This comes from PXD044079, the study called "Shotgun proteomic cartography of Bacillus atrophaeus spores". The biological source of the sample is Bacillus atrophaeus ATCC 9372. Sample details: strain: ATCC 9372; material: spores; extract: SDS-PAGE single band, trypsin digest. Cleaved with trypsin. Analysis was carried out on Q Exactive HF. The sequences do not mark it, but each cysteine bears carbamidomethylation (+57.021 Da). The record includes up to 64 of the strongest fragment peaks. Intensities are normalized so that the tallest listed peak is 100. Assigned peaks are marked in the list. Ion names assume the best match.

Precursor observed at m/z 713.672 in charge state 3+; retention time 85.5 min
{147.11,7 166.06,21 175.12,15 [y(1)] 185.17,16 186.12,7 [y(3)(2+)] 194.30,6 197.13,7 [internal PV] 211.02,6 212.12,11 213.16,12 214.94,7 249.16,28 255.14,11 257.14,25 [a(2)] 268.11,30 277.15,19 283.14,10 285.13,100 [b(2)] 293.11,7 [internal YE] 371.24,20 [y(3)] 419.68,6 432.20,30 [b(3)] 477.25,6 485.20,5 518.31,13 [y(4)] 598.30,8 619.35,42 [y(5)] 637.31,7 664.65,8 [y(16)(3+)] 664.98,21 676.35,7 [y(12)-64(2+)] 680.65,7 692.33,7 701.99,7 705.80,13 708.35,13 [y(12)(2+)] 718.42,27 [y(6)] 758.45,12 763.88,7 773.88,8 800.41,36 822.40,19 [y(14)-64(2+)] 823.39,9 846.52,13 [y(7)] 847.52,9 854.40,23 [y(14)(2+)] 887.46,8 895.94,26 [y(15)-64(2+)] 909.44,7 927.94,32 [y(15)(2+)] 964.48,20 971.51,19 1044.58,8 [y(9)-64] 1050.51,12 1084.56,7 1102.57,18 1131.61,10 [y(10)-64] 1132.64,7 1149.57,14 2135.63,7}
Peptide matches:
1. FHFYEGYSM[+15.9949]DKVTFPVR	99%
Formula: C101H139N23O27S
Monoisotopic mass: 2137.9931 Da
Matched intensity: 49%
Bond coverage: 10 of 16
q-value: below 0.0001
Protein: Purine nucleoside phosphorylase (BATR1942_10025, A0ABN3ZAJ5)
Location: 80-96
Precursor neutral mass: 2137.994 Da
Residues whose order the peaks leave open: Y4-E5, G6-D10, P15-V16